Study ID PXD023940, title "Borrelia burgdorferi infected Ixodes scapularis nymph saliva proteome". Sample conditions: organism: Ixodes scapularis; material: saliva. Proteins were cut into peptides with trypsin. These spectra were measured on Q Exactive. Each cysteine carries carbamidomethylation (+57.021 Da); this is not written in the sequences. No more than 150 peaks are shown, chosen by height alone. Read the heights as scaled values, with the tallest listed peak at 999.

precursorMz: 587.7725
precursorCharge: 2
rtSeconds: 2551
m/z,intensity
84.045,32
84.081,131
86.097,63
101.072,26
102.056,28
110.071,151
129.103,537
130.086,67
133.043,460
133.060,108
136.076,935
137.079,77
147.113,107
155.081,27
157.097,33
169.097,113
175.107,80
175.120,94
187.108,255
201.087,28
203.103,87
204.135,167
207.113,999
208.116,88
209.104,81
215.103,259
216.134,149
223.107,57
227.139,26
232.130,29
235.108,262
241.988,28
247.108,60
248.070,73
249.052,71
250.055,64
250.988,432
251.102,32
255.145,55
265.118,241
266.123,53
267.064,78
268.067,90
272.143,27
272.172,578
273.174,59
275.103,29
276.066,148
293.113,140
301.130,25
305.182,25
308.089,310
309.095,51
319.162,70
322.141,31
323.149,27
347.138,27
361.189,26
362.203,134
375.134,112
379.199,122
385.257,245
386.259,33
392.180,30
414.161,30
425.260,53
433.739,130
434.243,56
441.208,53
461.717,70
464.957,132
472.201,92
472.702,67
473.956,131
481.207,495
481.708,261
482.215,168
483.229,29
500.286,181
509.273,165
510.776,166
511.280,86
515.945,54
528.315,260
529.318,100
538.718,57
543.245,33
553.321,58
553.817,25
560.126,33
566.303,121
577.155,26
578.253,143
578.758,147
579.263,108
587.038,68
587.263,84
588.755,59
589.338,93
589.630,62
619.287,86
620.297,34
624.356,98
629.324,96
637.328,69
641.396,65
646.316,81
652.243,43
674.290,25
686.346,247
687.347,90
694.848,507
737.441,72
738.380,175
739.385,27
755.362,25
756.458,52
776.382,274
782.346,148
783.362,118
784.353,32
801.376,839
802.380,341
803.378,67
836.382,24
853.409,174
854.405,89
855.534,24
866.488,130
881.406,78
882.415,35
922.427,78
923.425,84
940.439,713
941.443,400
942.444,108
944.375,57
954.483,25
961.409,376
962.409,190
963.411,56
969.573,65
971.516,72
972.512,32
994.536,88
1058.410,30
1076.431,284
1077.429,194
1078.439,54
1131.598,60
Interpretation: AYSDTQFGGTK - 98%
Mods: none
Molecular formula: C51H75N13O19
Mass error: +0.2 ppm
Explained intensity: 28%
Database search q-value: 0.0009
Protein: Secreted protein, putative (IscW_ISCW002195, B7P7G9)
Protein positions: 102-112
Precursor neutral mass: 1173.530 Da
Stretches of unproven order: A1-Y2, G9-T10
Fragment assignments:
147.113 → y1 +K
305.182 → y3 +GT
362.203 → y4 +G
509.273 → y5 +F
637.328 → y6 +Q
738.380 → y7 +T
853.409 → y8 +D
940.439 → y9 +S
235.108 → b2 +AY
322.141 → b3 +S
129.103 → y1-H2O
130.086 → y1-NH3
836.382 → y8-NH3
922.427 → y9-H2O
461.717 → y9-H2O++
543.245 → y10-H2O++
207.113 → a2
84.045 → imm. Q-NH3
84.081 → imm. K-NH3
101.072 → imm. Q
136.076 → imm. Y
137.079 → imm. Y iso1
208.116 → a2 iso1
739.385 → y7 iso1
854.405 → y8 iso1
923.425 → y9-H2O iso1
941.443 → y9 iso1
942.444 → y9 iso2